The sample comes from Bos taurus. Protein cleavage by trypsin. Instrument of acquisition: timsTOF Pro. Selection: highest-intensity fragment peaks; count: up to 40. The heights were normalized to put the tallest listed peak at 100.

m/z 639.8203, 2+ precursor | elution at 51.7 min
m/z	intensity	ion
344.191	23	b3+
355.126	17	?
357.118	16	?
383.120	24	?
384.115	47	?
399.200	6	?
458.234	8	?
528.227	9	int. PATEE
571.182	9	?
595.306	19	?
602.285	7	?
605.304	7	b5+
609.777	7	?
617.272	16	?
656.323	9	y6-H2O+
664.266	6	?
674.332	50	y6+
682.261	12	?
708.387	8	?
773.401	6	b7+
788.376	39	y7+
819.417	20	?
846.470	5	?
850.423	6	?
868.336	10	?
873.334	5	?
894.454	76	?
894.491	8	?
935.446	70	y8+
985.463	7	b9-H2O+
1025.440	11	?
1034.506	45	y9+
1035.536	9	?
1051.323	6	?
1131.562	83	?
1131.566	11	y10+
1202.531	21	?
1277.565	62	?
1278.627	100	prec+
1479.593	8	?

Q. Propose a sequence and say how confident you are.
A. FPVFNPATEEK (very high, 99%)

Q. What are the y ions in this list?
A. y6, y7, y8, y9 and y10.

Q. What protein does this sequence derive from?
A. Aldehyde dehydrogenase 1A1 (ALDH1A1, P48644), residues 38 to 48.